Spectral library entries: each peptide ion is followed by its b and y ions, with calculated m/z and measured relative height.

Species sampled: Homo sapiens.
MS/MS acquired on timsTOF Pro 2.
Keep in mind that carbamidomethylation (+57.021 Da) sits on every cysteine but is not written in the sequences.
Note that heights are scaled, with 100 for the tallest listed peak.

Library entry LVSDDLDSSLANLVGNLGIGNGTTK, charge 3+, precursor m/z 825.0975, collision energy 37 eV
mz:300.1918 int:29 = b3+
mz:565.8118 int:98 = y12++
mz:747.3995 int:42 = y8+
mz:860.4836 int:29 = y9+
mz:932.4207 int:52 = b9+
mz:1031.5480 int:45 = y11+
mz:1116.5419 int:100 = b11+
mz:1130.6165 int:24 = y12+
mz:1230.5848 int:63 = b12+
mz:1243.7004 int:27 = y13+

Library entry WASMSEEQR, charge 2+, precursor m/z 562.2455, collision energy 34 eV
mz:303.1775 int:37 = y2+
mz:345.1557 int:33 = b3+
mz:432.2201 int:48 = y3+
mz:561.2627 int:47 = y4+
mz:648.2947 int:15 = y5+
mz:779.3352 int:5 = y6+
mz:866.3672 int:100 = y7+
mz:937.4044 int:45 = y8+

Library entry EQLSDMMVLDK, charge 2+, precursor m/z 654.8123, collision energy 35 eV
mz:258.1085 int:100 = b2+
mz:262.1397 int:93 = y2+
mz:375.2238 int:68 = y3+
mz:474.2922 int:81 = y4+
mz:605.3327 int:20 = y5+
mz:736.3732 int:25 = y6+
mz:851.4001 int:88 = y7+
mz:938.4322 int:33 = y8+
mz:1051.5162 int:84 = y9+
mz:1179.5748 int:38 = y10+

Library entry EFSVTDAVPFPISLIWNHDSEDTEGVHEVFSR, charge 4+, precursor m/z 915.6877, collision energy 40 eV
mz:364.1503 int:53 = b3+
mz:508.2878 int:25 = y4+
mz:564.2664 int:35 = b5+
mz:580.7884 int:49 = y10++
mz:637.3304 int:85 = y5+
mz:679.2933 int:39 = b6+
mz:746.3392 int:100 = y13++
mz:750.3304 int:45 = b7+
mz:774.3893 int:60 = y6+
mz:803.8526 int:48 = y14++
mz:849.3989 int:53 = b8+
mz:872.3821 int:95 = y15++
mz:1179.0433 int:36 = y20++
mz:1284.1117 int:35 = y22++
mz:1357.6459 int:23 = y23++
mz:1406.1722 int:41 = y24++

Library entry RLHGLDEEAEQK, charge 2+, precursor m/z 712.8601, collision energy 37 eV
mz:270.1924 int:58 = b2+
mz:275.1714 int:51 = y2+
mz:407.2514 int:37 = b3+
mz:464.2728 int:52 = b4+
mz:475.2511 int:54 = y4+
mz:577.3569 int:32 = b5+
mz:604.2937 int:100 = y5+
mz:692.3839 int:47 = b6+
mz:733.3363 int:36 = y6+
mz:821.4265 int:25 = b7+
mz:848.3632 int:46 = y7+
mz:950.4690 int:52 = b8+
mz:1018.4688 int:39 = y9+
mz:1021.5062 int:53 = b9+
mz:1150.5487 int:89 = b10+
mz:1155.5277 int:27 = y10+
mz:1278.6073 int:34 = b11+

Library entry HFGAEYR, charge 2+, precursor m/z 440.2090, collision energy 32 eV
mz:338.1823 int:100 = y2+
mz:413.1932 int:48 = b4+
mz:538.2620 int:10 = y4+
mz:542.2358 int:37 = b5+
mz:595.2834 int:73 = y5+
mz:742.3519 int:35 = y6+

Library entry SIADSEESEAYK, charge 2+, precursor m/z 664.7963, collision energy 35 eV
mz:310.1761 int:100 = y2+
mz:381.2133 int:58 = y3+
mz:597.2878 int:41 = y5+
mz:726.3304 int:40 = y6+
mz:732.3046 int:29 = b7+
mz:855.3730 int:57 = y7+
mz:942.4051 int:45 = y8+
mz:1057.4320 int:41 = y9+
mz:1128.4691 int:73 = y10+